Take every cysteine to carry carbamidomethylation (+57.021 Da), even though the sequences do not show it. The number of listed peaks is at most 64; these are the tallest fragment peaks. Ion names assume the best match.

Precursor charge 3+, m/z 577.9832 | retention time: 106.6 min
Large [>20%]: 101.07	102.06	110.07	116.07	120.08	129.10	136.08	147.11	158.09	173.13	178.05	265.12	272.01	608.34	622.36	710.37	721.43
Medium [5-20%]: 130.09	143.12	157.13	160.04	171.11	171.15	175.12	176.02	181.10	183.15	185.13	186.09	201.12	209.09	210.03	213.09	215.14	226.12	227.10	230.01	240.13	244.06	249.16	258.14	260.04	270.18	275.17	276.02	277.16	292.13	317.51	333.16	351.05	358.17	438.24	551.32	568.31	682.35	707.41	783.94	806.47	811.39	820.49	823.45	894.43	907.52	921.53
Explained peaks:
147.11 → y1
275.17 → y2
438.24 → y3
551.32 → y4
622.36 → y5
721.43 → y6
820.49 → y7
921.53 → y8
358.17 → b3
568.31 → b5
682.35 → b6
811.39 → b7
129.10 → y1-H2O
130.09 → y1-NH3
258.14 → y2-NH3
226.12 → b2-NH3
894.43 → b8-H2O
270.18 → int(VVA)
101.07 → immonium Q
102.06 → immonium E
136.08 → immonium Y
Top candidate: NKDPLNETVVALYQK - 0.99
Mods: none
Chemical formula: C77H126N20O25
Calculated mass: 1730.9203 Da
Cleavages seen: 11 of 14
Precursor neutral mass: 1730.928 Da
Stretches of unproven order: N1-D3, P4-L5

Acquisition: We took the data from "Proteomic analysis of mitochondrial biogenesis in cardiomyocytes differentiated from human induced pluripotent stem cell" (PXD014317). The study's record names Homo sapiens and Mus musculus. Proteolysis was carried out with trypsin. What were the spectra measured on? Q Exactive.